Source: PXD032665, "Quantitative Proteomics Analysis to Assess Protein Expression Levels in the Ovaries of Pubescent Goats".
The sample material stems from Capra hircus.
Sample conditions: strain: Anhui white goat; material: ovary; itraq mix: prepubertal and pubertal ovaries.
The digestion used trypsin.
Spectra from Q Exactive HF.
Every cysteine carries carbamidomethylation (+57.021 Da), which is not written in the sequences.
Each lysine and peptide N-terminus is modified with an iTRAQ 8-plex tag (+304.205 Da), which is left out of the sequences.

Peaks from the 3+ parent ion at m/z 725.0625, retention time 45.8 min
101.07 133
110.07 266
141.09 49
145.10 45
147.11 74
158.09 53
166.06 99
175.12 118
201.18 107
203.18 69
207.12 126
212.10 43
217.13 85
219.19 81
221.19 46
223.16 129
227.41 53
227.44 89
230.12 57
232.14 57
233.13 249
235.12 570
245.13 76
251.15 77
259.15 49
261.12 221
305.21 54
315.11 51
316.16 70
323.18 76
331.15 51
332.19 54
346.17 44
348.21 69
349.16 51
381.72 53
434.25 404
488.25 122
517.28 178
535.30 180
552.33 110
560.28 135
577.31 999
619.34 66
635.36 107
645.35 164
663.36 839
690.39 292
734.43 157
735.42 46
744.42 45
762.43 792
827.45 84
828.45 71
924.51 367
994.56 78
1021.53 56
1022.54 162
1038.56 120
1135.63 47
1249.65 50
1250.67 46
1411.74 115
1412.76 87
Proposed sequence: ETQVPYINPHIPFTGR [99%]
Mods: only the fixed ones
Explained intensity: 84%
Cleavages seen: 12 of 15
Source protein: Galectin (A0A8C2RU53)
Position in protein: 17-32
Species: Capra hircus
Precursor neutral mass: 2172.166 Da
Peak assignments:
| m/z | ion |
|---|---|
| 101.07 | imm. Q |
| 110.07 | imm. H |
| 158.09 | y1-NH3 |
| 175.12 | y1 |
| 207.12 | internal-PH-CO |
| 212.10 | internal-NP |
| 217.13 | internal-PF-CO |
| 223.16 | internal-HI-CO |
| 230.12 | internal-TQ |
| 232.14 | y2 |
| 233.13 | internal-PY-CO |
| 235.12 | internal-PH |
| 245.13 | internal-PF |
| 251.15 | internal-HI |
| 261.12 | internal-PY |
| 305.21 | whole tag |
| 316.16 | y3-NH3 |
| 346.17 | internal-PFT |
| 348.21 | internal-PHI |
| 349.16 | internal-NPH |
| 434.25 | b1 |
| 488.25 | internal-QVPY |
| 517.28 | b2-H2O |
| 535.30 | b2 |
| 560.28 | y5-NH3 |
| 577.31 | y5 |
| 635.36 | a3 |
| 645.35 | b3-H2O |
| 663.36 | b3 |
| 690.39 | y6 |
| 734.43 | a4 |
| 744.42 | b4-H2O |
| 762.43 | b4 |
| 827.45 | y7 |
| 924.51 | y8 |
| 1021.53 | y9-NH3 |
| 1022.54 | b6 |
| 1038.56 | y9 |
| 1135.63 | b7 |
| 1249.65 | b8 |
| 1411.74 | y12 |